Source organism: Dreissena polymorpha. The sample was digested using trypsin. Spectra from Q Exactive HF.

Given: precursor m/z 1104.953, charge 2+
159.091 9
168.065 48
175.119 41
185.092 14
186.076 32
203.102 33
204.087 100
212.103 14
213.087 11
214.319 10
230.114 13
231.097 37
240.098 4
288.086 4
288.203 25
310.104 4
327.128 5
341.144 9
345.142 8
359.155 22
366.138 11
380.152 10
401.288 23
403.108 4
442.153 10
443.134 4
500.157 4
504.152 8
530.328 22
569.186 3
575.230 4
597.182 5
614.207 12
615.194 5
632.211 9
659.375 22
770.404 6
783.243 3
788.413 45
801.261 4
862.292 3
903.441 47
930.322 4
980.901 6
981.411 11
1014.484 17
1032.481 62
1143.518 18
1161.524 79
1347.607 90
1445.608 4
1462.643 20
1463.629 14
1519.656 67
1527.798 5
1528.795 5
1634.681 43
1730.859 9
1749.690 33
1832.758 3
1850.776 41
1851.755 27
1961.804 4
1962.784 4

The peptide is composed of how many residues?
The peptide has 18 residues.

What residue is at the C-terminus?
Arginine (R)

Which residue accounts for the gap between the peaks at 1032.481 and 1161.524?
Peak-to-peak difference 129.043; matches glutamate (E), residue mass 129.043.

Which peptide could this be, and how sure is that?
1) TEQTDDGDWEEDEEEIIR	0.99

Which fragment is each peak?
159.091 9 immonium W
168.065 48 n/a
175.119 41 y1
185.092 14 n/a
186.076 32 n/a
203.102 33 a2
204.087 100 n/a
212.103 14 internal QT-H2O
213.087 11 b2-H2O
214.319 10 n/a
230.114 13 internal QT
231.097 37 b2
240.098 4 n/a
288.086 4 n/a
288.203 25 y2
310.104 4 n/a
327.128 5 internal QTD-H2O
341.144 9 b3-H2O
345.142 8 internal QTD
359.155 22 b3
366.138 11 n/a
380.152 10 n/a
401.288 23 y3
403.108 4 internal DDGD
442.153 10 n/a
443.134 4 n/a
500.157 4 n/a
504.152 8 n/a
530.328 22 y4
569.186 3 n/a
575.230 4 b5
597.182 5 n/a
614.207 12 n/a
615.194 5 n/a
632.211 9 n/a
659.375 22 y5
770.404 6 y6-H2O
783.243 3 n/a
788.413 45 y6
801.261 4 n/a
862.292 3 n/a
903.441 47 y7
930.322 4 n/a
980.901 6 y16-H2O^2+
981.411 11 y16-H2O^2+ M+1
1014.484 17 n/a
1032.481 62 y8
1143.518 18 y9-H2O
1161.524 79 y9
1347.607 90 y10
1445.608 4 y11-NH3
1462.643 20 y11
1463.629 14 n/a
1519.656 67 y12
1527.798 5 n/a
1528.795 5 n/a
1634.681 43 y13
1730.859 9 n/a
1749.690 33 y14
1832.758 3 y15-H2O
1850.776 41 n/a
1851.755 27 n/a
1961.804 4 y16-NH3
1962.784 4 n/a

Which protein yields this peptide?
Dihydropyrimidine dehydrogenase [NADP(+)] (DPMN_064055, A0A9D4CCY5), residues 411 to 428.

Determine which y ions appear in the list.
y1, y2, y3, y4, y5, y6, y7, y8, y9, y10, y11, y12, y13 and y14.

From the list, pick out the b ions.
b2, b3 and b5.

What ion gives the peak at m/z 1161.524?
m/z 1161.524 is labelled y9, which refers to the last 9 residues (EEDEEEIIR), charge 1+.